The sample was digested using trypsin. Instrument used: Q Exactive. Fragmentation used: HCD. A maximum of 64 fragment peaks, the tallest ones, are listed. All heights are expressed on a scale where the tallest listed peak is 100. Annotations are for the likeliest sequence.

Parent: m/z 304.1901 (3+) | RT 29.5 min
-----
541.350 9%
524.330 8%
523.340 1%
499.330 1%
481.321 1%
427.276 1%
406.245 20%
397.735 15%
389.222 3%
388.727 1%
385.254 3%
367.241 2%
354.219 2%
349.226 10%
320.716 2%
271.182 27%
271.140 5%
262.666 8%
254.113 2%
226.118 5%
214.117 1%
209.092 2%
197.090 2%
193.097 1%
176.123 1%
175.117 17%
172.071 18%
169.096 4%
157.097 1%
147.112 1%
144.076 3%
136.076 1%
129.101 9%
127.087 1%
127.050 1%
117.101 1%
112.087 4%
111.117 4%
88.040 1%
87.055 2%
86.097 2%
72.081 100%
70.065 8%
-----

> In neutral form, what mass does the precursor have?
909.548 Da, which is the difference m/z − 1.00728 multiplied by 3.

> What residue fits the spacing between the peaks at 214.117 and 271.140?
Peak-to-peak difference 57.023; matches glycine (G), residue mass 57.021.

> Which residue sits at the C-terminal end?
Arginine [R].

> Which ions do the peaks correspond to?
- 175.12: y1
- 541.35: y4
- 271.18: y4^2
- 320.72: y5^2
- 349.23: y6^2
- 406.25: y7^2
- 214.12: b2
- 271.14: b3
- 427.28: y3-17
- 523.34: y4-18
- 524.33: y4-17
- 262.67: y4-17^2
- 397.74: y7-17^2
- 197.09: b2-17
- 254.11: b3-17
- 129.10: int GV-28
- 144.08: int NG-28
- 157.10: int GV
- 172.07: int NG
- 367.24: int PLR
- 70.07: immonium P
- 72.08: immonium V
- 86.10: immonium L/I
- 87.06: immonium N
- 112.09: immonium R-17
- 176.12: y1+i

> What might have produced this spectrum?
VNGVPLRR
Confidence: almost certain, 99%
Alternatives: -

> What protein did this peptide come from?
Large ribosomal subunit protein eL6A (RPL6A, Q02326), residues 71 to 78; number of other genes with the same peptide: 1.

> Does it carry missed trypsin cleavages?
1 skipped, after R7.